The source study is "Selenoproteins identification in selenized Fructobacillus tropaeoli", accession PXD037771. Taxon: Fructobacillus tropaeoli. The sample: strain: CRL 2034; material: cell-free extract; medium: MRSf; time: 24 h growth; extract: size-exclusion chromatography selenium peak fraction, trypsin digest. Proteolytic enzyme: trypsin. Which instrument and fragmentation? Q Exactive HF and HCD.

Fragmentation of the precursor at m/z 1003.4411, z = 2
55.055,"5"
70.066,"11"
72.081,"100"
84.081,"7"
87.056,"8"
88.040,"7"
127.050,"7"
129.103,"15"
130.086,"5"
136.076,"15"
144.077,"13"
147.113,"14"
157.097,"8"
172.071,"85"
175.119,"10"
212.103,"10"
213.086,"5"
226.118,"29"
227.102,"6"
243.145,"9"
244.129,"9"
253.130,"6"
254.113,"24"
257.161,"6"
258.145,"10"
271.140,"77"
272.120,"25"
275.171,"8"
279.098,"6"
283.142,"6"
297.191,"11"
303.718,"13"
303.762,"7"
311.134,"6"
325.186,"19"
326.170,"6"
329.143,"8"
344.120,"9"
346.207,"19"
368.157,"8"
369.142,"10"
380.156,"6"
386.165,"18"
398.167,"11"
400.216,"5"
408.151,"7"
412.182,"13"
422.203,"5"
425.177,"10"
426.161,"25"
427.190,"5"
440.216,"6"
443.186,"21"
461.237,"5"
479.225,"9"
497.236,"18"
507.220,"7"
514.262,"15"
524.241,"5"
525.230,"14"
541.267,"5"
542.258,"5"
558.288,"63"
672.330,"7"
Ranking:
1) NGVDGVYDSDPNTNPDAQK [99%]
Modified residues: none; Molecular formula: C82H124N24O35; Precursor mass error: +0.8 ppm; Intensity explained: 75%; Cleavages seen: 11 of 18; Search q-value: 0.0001; Organism: Fructobacillus tropaeoli; Observed mass: 2004.868 Da
Identified fragments:
55.055,"5" [?]
70.066,"11" [imm. P]
72.081,"100" [imm. V]
84.081,"7" [imm. K-17]
87.056,"8" [a1]
88.040,"7" [imm. D]
127.050,"7" [?]
129.103,"15" [y1-18]
130.086,"5" [y1-17]
136.076,"15" [imm. Y]
144.077,"13" [a2]
147.113,"14" [y1]
157.097,"8" [GV internal]
172.071,"85" [b2]
175.119,"10" [?]
212.103,"10" [PN internal]
213.086,"5" [DP internal]
226.118,"29" [?]
227.102,"6" [?]
243.145,"9" [a3]
244.129,"9" [?]
253.130,"6" [b3-18]
254.113,"24" [b3-17]
257.161,"6" [y2-18]
258.145,"10" [y2-17]
271.140,"77" [b3]
272.120,"25" [?]
275.171,"8" [y2]
279.098,"6" [YD internal]
283.142,"6" [?]
297.191,"11" [?]
303.718,"13" [?]
303.762,"7" [?]
311.134,"6" [?]
325.186,"19" [?]
326.170,"6" [?]
329.143,"8" [GVDG internal]
344.120,"9" [?]
346.207,"19" [y3]
368.157,"8" [b4-18]
369.142,"10" [b4-17]
380.156,"6" [?]
386.165,"18" [b4]
398.167,"11" [NPDA internal]
400.216,"5" [?]
408.151,"7" [?]
412.182,"13" [PDAQ internal]
422.203,"5" [?]
425.177,"10" [b5-18]
426.161,"25" [b5-17]
427.190,"5" [PNTN internal]
440.216,"6" [?]
443.186,"21" [b5]
461.237,"5" [y4]
479.225,"9" [?]
497.236,"18" [?]
507.220,"7" [?]
514.262,"15" [a6]
524.241,"5" [b6-18]
525.230,"14" [b6-17]
541.267,"5" [?]
542.258,"5" [b6]
558.288,"63" [y5]
672.330,"7" [y6]